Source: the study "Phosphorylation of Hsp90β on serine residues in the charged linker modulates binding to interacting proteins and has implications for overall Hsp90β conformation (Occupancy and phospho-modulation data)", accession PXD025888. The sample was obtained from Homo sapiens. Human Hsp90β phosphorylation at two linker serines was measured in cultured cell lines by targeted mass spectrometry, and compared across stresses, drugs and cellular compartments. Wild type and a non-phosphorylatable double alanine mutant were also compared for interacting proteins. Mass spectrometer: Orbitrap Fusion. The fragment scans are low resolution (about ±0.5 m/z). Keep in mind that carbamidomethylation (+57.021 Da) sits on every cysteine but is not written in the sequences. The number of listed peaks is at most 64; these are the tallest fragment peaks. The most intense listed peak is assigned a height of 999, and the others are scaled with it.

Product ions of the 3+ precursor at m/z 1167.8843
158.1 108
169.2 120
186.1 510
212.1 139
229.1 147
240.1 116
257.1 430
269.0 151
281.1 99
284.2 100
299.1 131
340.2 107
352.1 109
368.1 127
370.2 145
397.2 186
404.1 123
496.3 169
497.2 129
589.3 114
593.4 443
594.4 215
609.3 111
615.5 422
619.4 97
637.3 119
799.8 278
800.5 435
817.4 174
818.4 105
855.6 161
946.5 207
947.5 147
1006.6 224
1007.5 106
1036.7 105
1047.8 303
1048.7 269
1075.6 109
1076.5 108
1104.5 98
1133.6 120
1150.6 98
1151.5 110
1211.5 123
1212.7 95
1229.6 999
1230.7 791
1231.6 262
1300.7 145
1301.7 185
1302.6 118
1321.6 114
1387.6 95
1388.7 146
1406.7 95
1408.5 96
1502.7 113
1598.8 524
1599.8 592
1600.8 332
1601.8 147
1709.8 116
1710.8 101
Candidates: not identified